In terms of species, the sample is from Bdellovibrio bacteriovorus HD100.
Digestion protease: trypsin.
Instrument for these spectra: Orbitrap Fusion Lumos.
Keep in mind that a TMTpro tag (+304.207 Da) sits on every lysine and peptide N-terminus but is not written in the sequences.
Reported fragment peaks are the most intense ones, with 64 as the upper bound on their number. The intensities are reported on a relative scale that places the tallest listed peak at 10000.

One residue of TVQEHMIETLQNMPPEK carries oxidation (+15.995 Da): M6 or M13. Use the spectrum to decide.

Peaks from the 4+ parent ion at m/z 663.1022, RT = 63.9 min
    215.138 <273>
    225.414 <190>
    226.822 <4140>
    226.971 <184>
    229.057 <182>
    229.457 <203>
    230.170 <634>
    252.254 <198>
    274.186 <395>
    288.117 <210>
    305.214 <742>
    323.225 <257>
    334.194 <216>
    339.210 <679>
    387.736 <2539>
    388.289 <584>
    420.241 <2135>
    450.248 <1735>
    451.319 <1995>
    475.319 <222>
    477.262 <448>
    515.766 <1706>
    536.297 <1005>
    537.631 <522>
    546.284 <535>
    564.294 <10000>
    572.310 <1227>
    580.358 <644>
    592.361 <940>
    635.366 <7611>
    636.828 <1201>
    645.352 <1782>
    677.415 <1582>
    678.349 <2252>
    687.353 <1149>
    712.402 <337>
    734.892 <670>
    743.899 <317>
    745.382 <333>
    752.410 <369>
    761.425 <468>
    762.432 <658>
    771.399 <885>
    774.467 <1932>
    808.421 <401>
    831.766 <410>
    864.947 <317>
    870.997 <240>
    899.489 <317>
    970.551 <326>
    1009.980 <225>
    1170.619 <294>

The modification is placed on M13, which gives TVQEHMIETLQNM[Oxidation]PPEK. Ion(s) b6^2 at 515.766, b7^2 at 572.310 and b8^2 at 636.828: match for M13, no match for M6.

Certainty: almost certain, 99%
Annotated peaks: y1 (451.319), y2 (580.358), y3 (677.415), y3^2 (339.210), y4 (774.467), y4^2 (387.736), b4 (762.432), b5 (899.489), b5^2 (450.248), b6^2 (515.766), b7^2 (572.310), b8^2 (636.828), b9^2 (687.353), b10^2 (743.899), b12^2 (864.947), y10-17^2 (745.382), b9-18^2 (678.349), b10-18^2 (734.892), tag ion (305.214)